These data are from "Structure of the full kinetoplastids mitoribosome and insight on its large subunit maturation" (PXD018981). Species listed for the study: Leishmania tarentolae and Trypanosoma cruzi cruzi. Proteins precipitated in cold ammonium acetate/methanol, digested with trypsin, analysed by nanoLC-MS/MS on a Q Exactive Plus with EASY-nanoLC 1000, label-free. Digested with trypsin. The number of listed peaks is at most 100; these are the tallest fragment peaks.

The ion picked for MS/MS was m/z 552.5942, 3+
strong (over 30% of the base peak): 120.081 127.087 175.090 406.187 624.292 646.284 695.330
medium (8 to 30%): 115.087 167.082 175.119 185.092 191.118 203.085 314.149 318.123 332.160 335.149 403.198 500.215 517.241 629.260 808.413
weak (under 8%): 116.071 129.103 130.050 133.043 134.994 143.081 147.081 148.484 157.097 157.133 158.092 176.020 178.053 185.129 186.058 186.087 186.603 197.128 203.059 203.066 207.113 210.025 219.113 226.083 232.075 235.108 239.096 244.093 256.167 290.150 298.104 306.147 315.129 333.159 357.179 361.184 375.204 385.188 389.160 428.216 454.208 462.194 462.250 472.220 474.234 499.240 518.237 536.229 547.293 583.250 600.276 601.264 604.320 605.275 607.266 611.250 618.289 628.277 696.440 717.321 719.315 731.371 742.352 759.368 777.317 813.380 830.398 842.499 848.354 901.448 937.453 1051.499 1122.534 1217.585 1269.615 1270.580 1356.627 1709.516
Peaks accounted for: 175.119 (y1 +R), 335.149 (y2 +C(cam)), 406.187 (y3 +A), 624.292 (y5 +AF), 695.330 (y6 +A), 808.413 (y7 +I), 937.453 (y8 +E), 1051.499 (y9 +N), 1122.534 (y10 +A), 1269.615 (y11 +F), 1356.627 (y12 +S), 203.085 (b2 +AM), 605.275 (b6), 719.315 (b7 +N), 848.354 (b8 +E), 158.092 (y1-NH3), 318.123 (y2-NH3), 389.160 (y3-NH3), 536.229 (y4-NH3), 607.266 (y5-NH3), 175.090 (a2), 115.087 (internal-AA-CO), 143.081 (internal-AA), 157.097 (internal-PS-CO), 157.133 (internal-IA-CO), 167.082 (internal-PS-H2O), 185.092 (internal-PS), 185.129 (internal-IA), 186.087 (internal-AN), 191.118 (internal-FA-CO), 207.113 (internal-SF-CO), 219.113 (internal-FA), 226.083 (internal-NE-H2O), 232.075 (internal-AC(cam)), 235.108 (internal-SF), 244.093 (internal-NE), 256.167 (internal-IAA), 290.150 (internal-AAF), 306.147 (internal-SFA), 314.149 (internal-PSF-H2O), 315.129 (internal-ANE), 332.160 (internal-PSF), 357.179 (internal-NEI), 361.184 (internal-AAFA), 403.198 (internal-PSFA), 428.216 (internal-ANEI), 517.241 (internal-PSFAN), 646.284 (internal-PSFANE), 120.081 (immonium F), 133.043 (immonium C(cam))
Peptide call: AMPSFANEIAAFAC(cam)R
Estimated probability: 99%
Mass error: +0.7 ppm; Bond coverage: 12 of 14; Protein match: Ribosomal protein S9 (LtaPh_2314400, A0A640KID9); Residues: 376-390; Neutral mass: 1654.761 Da; Order taken from the database: A1-M2, A11-F12